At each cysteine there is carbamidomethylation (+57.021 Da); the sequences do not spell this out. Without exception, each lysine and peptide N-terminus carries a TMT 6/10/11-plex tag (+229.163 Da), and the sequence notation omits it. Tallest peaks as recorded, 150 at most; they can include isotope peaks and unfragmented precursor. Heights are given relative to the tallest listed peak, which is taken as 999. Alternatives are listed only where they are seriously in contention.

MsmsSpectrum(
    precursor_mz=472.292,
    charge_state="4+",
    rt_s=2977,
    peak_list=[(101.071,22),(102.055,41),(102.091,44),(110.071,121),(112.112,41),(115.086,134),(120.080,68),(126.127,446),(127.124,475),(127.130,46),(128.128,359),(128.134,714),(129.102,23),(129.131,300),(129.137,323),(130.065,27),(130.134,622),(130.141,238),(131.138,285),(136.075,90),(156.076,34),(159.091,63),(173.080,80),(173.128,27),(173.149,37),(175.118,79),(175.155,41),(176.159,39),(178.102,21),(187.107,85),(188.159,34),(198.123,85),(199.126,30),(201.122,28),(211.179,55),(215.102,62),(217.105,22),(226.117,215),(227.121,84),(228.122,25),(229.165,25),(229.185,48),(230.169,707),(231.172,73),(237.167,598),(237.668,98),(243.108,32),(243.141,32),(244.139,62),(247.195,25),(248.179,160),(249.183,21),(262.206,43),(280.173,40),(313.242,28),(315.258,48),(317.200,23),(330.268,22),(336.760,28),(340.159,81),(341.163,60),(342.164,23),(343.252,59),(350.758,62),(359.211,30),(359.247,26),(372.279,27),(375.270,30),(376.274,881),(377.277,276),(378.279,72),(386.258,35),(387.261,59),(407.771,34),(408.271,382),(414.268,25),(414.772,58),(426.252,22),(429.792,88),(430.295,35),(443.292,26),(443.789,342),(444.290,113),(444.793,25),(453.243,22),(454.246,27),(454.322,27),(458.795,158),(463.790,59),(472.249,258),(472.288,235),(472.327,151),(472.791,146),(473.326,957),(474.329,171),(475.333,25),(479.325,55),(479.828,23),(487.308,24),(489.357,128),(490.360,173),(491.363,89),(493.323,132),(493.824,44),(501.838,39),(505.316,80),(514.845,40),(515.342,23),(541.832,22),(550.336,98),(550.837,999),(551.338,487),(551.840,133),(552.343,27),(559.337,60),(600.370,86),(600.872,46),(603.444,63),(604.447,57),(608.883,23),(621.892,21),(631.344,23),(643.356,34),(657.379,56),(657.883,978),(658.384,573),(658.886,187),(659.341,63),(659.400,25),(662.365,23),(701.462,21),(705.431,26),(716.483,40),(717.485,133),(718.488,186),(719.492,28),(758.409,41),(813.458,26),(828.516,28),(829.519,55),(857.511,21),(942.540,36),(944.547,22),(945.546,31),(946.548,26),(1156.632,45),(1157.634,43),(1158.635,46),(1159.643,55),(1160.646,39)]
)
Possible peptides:
* IKGEVDVDVPK, probability 99%
Mods: only the fixed ones
Elemental formula: C77[13C]12H151N16[15N]3O24
Matched intensity: 61%
Cleavages seen: 9 of 10
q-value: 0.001
From protein: AHNAK nucleoprotein (Ahnak, E9Q616)
Species: Mus musculus
Matched peaks: 376.274 [y1 +K], 237.167 [y2^2+ +P], 343.252 [b1 +I], 350.758 [b2^2+ +K], 443.789 [b4^2+ +GE], 493.323 [b5^2+ +V], 550.837 [b6^2+ +D], 600.370 [b7^2+ +V], 657.883 [b8^2+ +D], 359.247 [y1-NH3], 541.832 [b6-H2O^2+], 315.258 [a1], 472.288 [precursor^4+], 187.107 [int VD-CO], 215.102 [int VD], 102.055 [imm E], 230.169 [cleaved tag], 126.127 [tag reporter], 127.124 [tag reporter], 127.130 [tag reporter], 128.128 [tag reporter], 128.134 [tag reporter], 129.131 [tag reporter], 129.137 [tag reporter], 130.134 [tag reporter], 130.141 [tag reporter], 131.138 [tag reporter], 231.172 [cleaved tag iso1], 237.668 [y2^2+ iso1], 377.277 [y1 iso1], 378.279 [y1 iso2], 444.290 [b4^2+ iso1], 444.793 [b4^2+ iso2], 493.824 [b5^2+ iso1], 551.338 [b6^2+ iso1], 551.840 [b6^2+ iso2], 552.343 [b6^2+ iso3], 600.872 [b7^2+ iso1], 658.384 [b8^2+ iso1], 658.886 [b8^2+ iso2]

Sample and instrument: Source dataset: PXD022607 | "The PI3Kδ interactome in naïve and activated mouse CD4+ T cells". The biological source of the sample is Mus musculus. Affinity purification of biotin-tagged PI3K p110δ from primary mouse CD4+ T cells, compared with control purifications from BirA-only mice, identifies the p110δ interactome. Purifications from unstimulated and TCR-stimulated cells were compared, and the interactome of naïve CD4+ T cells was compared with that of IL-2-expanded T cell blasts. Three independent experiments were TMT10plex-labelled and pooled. Streptavidin pull-down of p110δ-AviTag or control from lysates; in-gel trypsin digestion; TMT10plex labelling; high-pH reversed-phase fractionation; nLC-MS/MS on Q Exactive Plus with HCD. The sample: material: CD4+ T cell blasts; extract: streptavidin affinity purification; mixed: p110δ-AviTag vs control pull-down, unstimulated vs TCR-stimulated. Peptides were produced with trypsin as the protease. Instrument: Q Exactive Plus, HCD.